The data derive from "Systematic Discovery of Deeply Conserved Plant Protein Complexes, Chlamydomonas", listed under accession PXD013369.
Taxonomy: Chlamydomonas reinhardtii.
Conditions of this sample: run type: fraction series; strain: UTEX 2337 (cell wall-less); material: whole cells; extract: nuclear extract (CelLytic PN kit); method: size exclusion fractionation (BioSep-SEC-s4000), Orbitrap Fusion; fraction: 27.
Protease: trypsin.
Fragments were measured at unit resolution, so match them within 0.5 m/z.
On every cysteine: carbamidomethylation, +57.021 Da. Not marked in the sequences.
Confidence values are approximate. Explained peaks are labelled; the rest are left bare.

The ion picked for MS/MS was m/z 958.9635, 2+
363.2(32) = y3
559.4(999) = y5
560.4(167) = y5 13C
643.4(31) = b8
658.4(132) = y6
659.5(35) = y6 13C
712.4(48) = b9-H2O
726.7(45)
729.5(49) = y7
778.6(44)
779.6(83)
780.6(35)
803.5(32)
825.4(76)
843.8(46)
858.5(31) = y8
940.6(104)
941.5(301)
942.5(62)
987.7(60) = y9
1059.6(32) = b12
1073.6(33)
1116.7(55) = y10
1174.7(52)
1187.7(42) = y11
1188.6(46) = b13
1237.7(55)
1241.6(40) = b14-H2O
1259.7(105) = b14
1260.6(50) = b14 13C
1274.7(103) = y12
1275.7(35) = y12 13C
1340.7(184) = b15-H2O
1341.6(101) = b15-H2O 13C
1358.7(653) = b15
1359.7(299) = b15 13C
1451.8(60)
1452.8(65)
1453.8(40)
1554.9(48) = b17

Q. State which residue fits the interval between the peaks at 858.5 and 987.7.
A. The peaks are 129.2 apart, matching glutamate (E) with residue mass 129.0.

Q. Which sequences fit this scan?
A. {"GSAAAADVSAEEEAVPVSTR": "firm, 99%"}